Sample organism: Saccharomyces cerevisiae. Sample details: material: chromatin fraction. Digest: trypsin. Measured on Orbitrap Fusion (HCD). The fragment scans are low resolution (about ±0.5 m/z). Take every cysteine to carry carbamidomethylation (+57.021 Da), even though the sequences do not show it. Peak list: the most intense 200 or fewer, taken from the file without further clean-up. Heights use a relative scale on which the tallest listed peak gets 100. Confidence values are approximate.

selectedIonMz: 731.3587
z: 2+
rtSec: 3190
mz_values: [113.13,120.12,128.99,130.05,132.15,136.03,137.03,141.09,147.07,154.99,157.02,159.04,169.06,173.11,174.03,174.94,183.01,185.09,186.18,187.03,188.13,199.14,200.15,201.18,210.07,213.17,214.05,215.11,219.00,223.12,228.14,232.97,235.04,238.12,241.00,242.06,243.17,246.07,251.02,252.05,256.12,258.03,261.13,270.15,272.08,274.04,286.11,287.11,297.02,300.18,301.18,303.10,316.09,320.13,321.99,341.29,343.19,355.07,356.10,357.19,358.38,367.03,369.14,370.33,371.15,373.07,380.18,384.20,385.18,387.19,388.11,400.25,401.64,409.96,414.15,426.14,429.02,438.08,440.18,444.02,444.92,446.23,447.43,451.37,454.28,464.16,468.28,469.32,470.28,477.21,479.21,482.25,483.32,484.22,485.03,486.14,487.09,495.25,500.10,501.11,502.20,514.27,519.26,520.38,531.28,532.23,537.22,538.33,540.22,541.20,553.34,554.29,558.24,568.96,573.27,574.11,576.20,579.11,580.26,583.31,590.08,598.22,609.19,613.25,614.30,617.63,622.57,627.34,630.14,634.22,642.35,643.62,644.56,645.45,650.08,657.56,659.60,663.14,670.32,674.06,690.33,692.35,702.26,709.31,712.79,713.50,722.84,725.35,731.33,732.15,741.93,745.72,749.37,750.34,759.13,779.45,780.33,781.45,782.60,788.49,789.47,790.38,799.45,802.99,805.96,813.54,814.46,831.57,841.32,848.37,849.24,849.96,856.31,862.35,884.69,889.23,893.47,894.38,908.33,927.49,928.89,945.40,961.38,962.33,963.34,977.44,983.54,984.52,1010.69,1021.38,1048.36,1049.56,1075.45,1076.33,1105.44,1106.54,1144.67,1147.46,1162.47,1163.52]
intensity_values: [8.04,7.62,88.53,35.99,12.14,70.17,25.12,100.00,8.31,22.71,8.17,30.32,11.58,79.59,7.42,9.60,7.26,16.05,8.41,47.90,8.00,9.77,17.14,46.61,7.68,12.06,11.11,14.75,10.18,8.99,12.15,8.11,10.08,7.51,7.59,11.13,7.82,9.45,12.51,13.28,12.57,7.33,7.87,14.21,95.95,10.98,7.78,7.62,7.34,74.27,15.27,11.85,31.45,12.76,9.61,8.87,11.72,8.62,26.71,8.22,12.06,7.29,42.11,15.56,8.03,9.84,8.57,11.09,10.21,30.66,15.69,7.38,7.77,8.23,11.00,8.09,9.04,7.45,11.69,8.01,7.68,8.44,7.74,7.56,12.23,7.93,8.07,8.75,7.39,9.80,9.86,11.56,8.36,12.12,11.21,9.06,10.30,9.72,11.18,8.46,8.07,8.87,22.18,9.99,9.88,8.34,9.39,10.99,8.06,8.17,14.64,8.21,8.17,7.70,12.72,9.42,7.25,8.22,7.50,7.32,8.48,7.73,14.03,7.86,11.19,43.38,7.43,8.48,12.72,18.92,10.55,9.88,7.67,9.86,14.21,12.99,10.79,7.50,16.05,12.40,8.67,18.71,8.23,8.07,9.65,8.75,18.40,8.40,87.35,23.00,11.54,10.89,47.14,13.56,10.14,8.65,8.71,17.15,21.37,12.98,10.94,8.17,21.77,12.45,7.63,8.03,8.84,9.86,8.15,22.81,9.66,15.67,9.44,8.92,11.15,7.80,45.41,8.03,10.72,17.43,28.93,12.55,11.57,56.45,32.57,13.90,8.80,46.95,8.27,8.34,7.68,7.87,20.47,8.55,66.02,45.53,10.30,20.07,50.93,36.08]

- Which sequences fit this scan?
  LWSINVDDYSNK[Label:13C(6)15N(2)], probability 99%

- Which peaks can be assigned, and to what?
  272.08	a2
300.18	b2
136.03	imm. Y
962.33	y8
1162.47	y10
749.37	y6
369.14	b3-H2O
1163.52	y10 isotope
963.34	y8 isotope
387.19	b3
159.04	imm. W
848.37	y7
519.26	y4
1075.45	y9
634.22	y5
750.34	y6 isotope
482.25	b4-H2O
614.30	b5
520.38	y4 isotope
849.24	y7 isotope
1076.33	y9 isotope

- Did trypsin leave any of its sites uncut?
  It has none.